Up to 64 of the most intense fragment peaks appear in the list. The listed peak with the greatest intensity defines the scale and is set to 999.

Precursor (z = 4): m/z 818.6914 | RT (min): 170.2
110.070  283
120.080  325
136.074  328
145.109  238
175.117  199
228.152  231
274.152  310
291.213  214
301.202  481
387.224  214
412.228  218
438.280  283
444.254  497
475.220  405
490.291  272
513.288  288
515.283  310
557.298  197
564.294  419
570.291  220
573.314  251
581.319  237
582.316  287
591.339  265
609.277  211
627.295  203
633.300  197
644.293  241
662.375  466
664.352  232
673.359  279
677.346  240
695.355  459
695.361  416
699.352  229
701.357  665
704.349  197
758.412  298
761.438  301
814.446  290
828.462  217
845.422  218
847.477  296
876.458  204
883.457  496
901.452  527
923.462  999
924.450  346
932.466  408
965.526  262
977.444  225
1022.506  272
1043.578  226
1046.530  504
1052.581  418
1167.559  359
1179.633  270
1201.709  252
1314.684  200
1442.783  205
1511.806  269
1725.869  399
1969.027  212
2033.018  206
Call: (itraq4)-EIGAGEISYLPK(itraq4)PWGGYLSGFVATTTIR, 90%
Modified residues: an iTRAQ 4-plex tag on the N-terminus and an iTRAQ 4-plex tag on K12; Formula: C147[13C]6H235N35[15N]2O42; Intensity explained: 38%; Bond coverage: 15 of 27; From protein: Polyisoprenoid-binding protein (DN052_05935, A0A2W1K6C0); Residues: 156-183; Protein's organism: Acidithiobacillus ferrooxidans; Neutral mass: 3270.736 Da
Assigned peaks:
- b6, 701.357
- b8, 901.452
- b9-H2O, 1046.530
- b3, 444.254
- b8-H2O, 883.457
- y6, 662.375
- y10, 1052.581
- y16, 1725.869
- immonium Y, 136.074
- immonium F, 120.080
- b4, 515.283
- b1, 274.152
- y7, 761.438
- b7, 814.446
- a6, 673.359
- y4, 490.291
- y5, 591.339
- y9, 965.526
- tag ion, 145.109
- y14, 1442.783
- y1, 175.117

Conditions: Species: Acidithiobacillus ferrooxidans ATCC 53993. The sample: strain: ATCC 53993; material: cells; itraq mix: control (114), adapted to 100 mM CdSO4 (115), 60 min shock in 75 mM CdSO4 (116). Enzyme used for proteolysis: trypsin. The measurements were made on TripleTOF 5600.